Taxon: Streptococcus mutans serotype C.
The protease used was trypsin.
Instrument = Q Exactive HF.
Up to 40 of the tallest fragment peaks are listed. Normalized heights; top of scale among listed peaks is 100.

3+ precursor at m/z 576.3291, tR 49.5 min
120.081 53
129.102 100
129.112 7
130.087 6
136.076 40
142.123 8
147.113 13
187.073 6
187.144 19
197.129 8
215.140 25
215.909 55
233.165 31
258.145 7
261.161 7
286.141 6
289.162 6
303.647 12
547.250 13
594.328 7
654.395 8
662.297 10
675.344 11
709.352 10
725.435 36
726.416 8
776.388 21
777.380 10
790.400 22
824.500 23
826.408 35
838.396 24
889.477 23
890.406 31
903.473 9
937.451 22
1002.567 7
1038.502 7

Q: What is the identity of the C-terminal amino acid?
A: K (lysine).

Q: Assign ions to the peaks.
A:
ion	m/z
y1-H2O	129.102
Imm-R	129.112
y1-NH3	130.087
y1	147.113
y2-H2O	258.145
b6	654.395
y5	662.297
b7	725.435
b13++	726.416
y6	790.400
b8	824.500
y7	903.473

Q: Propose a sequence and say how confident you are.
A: AIREALAVLKEQEEK, 99%

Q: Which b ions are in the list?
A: b6, b7, b8 and b13.

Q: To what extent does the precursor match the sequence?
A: A theoretical m/z of 576.3281 puts the error at +1.7 ppm.